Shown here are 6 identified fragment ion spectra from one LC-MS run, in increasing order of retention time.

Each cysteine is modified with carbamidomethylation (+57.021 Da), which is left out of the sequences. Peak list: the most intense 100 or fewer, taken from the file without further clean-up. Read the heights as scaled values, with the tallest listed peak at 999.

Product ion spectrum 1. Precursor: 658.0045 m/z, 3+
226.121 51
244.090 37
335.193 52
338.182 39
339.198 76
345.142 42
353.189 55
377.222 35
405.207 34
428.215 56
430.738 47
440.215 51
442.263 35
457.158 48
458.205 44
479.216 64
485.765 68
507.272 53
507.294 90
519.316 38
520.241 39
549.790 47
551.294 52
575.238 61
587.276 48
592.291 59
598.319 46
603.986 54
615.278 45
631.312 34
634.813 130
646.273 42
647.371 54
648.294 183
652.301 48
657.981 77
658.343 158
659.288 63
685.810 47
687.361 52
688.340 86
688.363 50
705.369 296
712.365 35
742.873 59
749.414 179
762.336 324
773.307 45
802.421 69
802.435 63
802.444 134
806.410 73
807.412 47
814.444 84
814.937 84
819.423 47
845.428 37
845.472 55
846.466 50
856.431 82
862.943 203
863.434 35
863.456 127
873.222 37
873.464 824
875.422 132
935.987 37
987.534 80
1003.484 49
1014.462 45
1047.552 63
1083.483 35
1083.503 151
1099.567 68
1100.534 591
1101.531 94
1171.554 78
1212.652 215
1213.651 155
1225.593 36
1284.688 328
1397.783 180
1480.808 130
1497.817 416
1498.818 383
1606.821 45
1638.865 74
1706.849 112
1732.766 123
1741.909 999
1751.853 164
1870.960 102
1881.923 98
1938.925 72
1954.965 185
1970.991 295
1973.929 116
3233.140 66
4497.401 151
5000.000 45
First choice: TENETLALSHQTQALSTK (confidence 0.99)
Intensity explained: 23%; Bonds covered: 10 of 17; Observed mass: 1970.992 Da
Peaks accounted for: 335.193 -> y3 | 338.182 -> int LSH | 345.142 -> b3 | 457.158 -> b4-NH3 | 507.272 -> y9^2 | 519.316 -> y5 | 575.238 -> b5 | 598.319 -> y11-H2O^2 | 647.371 -> y6 | 814.444 -> y15^2 | 819.423 -> b15^2 | 862.943 -> b16^2 | 935.987 -> y17^2 | 1284.688 -> y12 | 1397.783 -> y13 | 1480.808 -> y14-H2O | 1706.849 -> b16-H2O | 1741.909 -> y16 | 1870.960 -> y17

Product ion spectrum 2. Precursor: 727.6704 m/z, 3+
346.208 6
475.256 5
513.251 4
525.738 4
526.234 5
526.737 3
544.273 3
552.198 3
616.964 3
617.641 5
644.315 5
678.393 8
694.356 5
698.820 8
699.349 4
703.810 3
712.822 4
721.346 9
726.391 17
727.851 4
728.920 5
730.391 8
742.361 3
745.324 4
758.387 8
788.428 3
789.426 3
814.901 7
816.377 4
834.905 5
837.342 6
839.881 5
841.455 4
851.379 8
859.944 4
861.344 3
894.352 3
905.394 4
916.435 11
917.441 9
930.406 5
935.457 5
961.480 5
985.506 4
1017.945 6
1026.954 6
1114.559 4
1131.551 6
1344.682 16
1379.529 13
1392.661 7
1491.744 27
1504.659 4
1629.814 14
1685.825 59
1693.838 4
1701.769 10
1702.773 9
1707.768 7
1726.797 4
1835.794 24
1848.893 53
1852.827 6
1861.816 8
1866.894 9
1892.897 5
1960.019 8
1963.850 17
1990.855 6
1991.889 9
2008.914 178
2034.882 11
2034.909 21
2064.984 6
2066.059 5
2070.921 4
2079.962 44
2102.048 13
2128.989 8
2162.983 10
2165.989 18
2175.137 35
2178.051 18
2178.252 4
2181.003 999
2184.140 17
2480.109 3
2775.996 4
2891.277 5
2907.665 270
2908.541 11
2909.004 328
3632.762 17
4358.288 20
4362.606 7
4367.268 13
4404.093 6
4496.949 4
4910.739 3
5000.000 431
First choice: TACYGHFGRPEFPWEQAK (confidence 0.99)
Intensity explained: 49%; Bonds covered: 14 of 17; Observed mass: 2179.989 Da
Peaks accounted for: 346.208 -> y3 | 475.256 -> y4 | 525.738 -> b9^2 | 616.964 -> y15^3 | 644.315 -> y5-NH3 | 703.810 -> b12-NH3^2 | 758.387 -> y6 | 814.901 -> y13^2 | 834.905 -> y14-NH3^2 | 837.342 -> b7 | 894.352 -> b8 | 916.435 -> y15-NH3^2 | 1017.945 -> b17^2 | 1131.551 -> y9 | 1344.682 -> y11 | 1491.744 -> y12 | 1685.825 -> y14 | 1835.794 -> b15 | 1848.893 -> y15 | 1963.850 -> b16 | 1991.889 -> y16-NH3 | 2008.914 -> y16 | 2034.882 -> b17 | 2079.962 -> y17 | 2181.003 -> p

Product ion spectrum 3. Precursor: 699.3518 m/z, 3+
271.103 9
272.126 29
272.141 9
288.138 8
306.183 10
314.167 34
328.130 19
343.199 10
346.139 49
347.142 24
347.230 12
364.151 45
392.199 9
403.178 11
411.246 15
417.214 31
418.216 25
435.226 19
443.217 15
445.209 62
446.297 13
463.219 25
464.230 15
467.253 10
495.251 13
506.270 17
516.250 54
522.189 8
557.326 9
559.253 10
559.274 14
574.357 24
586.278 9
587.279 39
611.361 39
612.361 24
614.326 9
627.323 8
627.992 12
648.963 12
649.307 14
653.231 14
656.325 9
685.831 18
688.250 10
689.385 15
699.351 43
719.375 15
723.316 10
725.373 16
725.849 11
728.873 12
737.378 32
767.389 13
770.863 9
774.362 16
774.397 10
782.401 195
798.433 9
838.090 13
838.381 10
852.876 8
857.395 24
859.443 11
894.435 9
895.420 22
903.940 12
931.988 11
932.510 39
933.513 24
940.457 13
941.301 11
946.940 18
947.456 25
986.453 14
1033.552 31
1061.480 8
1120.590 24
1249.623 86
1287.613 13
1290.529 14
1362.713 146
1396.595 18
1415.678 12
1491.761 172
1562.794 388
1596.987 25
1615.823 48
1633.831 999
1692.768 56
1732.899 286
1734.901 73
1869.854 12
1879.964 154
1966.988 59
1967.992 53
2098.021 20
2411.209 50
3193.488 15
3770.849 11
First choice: ESFVAAEIESTKDDQVTVK (confidence 0.99)
Intensity explained: 70%; Bonds covered: 15 of 18; Observed mass: 2095.034 Da
Peaks accounted for: 272.126 -> int AAE | 346.139 -> b3-H2O | 347.142 -> b3-H2O iso1 | 347.230 -> y3 | 364.151 -> b3 | 435.226 -> a4 | 443.217 -> int AEIE | 445.209 -> b4-H2O | 446.297 -> y4 | 463.219 -> b4 | 516.250 -> b5-H2O | 557.326 -> y5-NH3 | 574.357 -> y5 | 587.279 -> b6-H2O | 627.323 -> y17^3 | 689.385 -> y6 | 699.351 -> p^3 | 737.378 -> y13-H2O^2 | 932.510 -> y8 | 933.513 -> y8 iso1 | 1033.552 -> y9 | 1120.590 -> y10 | 1249.623 -> y11 | 1362.713 -> y12 | 1491.761 -> y13 | 1562.794 -> y14 | 1615.823 -> y15-H2O | 1633.831 -> y15 | 1732.899 -> y16 | 1879.964 -> y17 | 1966.988 -> y18 | 1967.992 -> y18 iso1

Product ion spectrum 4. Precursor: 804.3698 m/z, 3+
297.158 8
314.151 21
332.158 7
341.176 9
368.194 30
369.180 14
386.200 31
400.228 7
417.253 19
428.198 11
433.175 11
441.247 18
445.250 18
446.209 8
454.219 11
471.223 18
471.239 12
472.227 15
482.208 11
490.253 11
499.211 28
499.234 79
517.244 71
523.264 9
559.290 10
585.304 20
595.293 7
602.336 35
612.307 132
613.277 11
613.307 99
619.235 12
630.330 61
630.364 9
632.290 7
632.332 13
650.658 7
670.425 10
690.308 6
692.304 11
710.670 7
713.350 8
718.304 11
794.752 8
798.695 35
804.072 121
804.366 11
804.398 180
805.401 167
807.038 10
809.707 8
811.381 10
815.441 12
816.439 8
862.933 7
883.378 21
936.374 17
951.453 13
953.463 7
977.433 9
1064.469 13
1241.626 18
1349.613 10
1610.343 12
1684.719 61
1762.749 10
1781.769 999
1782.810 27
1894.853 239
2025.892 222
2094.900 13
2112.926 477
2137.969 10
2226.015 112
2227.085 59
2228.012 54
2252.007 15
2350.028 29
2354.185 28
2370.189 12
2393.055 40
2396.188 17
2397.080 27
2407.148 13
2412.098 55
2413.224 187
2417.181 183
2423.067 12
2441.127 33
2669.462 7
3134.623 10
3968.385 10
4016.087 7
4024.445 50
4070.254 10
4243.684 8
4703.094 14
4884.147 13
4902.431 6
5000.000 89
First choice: ANISMIPGYDGEVKDEEECVR (confidence 0.90)
Intensity explained: 54%; Bonds covered: 10 of 20; Observed mass: 2410.088 Da
Peaks accounted for: 368.194 -> b4-H2O | 369.180 -> b4-NH3 | 386.200 -> b4 | 433.175 -> int PGYD | 445.250 -> int ISMI | 446.209 -> int NISM | 499.234 -> b5-H2O | 517.244 -> b5 | 602.336 -> a6 | 619.235 -> int PGYDGE | 630.330 -> b6 | 692.304 -> y5 | 798.695 -> p-NH3^3 | 804.366 -> p^3 | 936.374 -> y7 | 1064.469 -> y8 | 1349.613 -> y11 | 1684.719 -> y14 | 1781.769 -> y15 | 1894.853 -> y16 | 2025.892 -> y17 | 2094.900 -> y18-H2O | 2112.926 -> y18 | 2226.015 -> y19

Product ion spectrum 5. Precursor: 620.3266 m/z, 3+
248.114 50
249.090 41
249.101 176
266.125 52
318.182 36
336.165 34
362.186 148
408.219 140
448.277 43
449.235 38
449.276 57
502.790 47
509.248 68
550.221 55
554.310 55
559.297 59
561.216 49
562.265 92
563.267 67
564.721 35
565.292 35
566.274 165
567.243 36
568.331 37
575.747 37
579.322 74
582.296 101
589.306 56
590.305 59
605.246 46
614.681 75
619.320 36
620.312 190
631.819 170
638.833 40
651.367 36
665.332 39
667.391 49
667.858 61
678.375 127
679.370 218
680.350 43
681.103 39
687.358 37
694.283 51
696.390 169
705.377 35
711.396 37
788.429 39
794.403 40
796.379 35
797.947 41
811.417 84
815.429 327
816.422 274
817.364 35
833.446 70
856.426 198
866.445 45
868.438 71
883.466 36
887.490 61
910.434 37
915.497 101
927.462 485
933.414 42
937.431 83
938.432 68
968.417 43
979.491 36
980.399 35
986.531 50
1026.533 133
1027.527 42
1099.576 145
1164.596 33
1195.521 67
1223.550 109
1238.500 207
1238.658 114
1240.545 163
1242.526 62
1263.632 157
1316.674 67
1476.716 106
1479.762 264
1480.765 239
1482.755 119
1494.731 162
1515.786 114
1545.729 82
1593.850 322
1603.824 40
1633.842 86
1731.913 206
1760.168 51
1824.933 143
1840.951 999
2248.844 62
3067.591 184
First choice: QHIFGLHVANYMTSLK (confidence 0.99)
Intensity explained: 44%; Bonds covered: 9 of 15; Observed mass: 1857.958 Da
Peaks accounted for: 248.114 -> b2-H2O | 249.101 -> b2-NH3 | 266.125 -> b2 | 318.182 -> int IFG | 362.186 -> b3-NH3 | 408.219 -> b7-H2O^2 | 448.277 -> y4 | 509.248 -> b4-NH3 | 559.297 -> b10^2 | 565.292 -> b5-H2O | 566.274 -> b5-NH3 | 579.322 -> y5 | 582.296 -> y10^2 | 631.819 -> b11-H2O^2 | 638.833 -> y11^2 | 678.375 -> b6-H2O | 679.370 -> b6-NH3 | 696.390 -> b6 | 788.429 -> y14-H2O^2 | 815.429 -> b7-H2O | 816.422 -> b7-NH3 | 833.446 -> b7 | 856.426 -> y7 | 910.434 -> y8-NH3 | 915.497 -> b8-NH3 | 927.462 -> y8 | 986.531 -> b9-NH3 | 1026.533 -> y9 | 1027.527 -> y9 iso1 | 1099.576 -> b10-H2O | 1263.632 -> b11-NH3 | 1316.674 -> y12-NH3 | 1494.731 -> b13-H2O | 1593.850 -> y14

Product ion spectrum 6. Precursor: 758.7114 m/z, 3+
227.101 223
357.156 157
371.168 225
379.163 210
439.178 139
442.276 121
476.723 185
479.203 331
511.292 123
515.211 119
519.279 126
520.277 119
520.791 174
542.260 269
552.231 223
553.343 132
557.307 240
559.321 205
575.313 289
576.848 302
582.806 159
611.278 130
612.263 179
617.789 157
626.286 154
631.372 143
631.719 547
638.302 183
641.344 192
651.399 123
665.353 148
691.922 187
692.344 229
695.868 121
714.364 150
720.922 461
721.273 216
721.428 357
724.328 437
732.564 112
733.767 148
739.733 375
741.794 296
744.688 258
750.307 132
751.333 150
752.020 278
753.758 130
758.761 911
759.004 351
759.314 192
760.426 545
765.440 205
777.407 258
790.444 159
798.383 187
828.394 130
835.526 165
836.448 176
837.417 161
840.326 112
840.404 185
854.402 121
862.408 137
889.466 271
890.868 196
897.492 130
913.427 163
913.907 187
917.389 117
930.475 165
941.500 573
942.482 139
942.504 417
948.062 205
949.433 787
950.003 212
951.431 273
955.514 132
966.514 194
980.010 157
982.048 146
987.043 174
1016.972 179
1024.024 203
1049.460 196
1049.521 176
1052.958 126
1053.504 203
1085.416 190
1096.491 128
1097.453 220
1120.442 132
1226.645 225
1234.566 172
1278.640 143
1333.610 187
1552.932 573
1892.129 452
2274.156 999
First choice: YPEPLEVLVADVPTYDYYK (confidence 0.90)
Intensity explained: 11%; Bonds covered: 5 of 18; Observed mass: 2273.112 Da
Peaks accounted for: 617.789 -> y10^2 | 751.333 -> y5 | 941.500 -> b8 | 942.504 -> b8 iso1 | 949.433 -> y7 | 1226.645 -> b11 | 1234.566 -> y10

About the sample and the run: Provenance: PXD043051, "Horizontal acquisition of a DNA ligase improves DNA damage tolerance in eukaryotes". The sample under study is from Adineta vaga. Recorded for this sample: material: whole animal soluble protein extract. Enzyme: trypsin. The mass spectrometer used for acquisition was timsTOF Pro.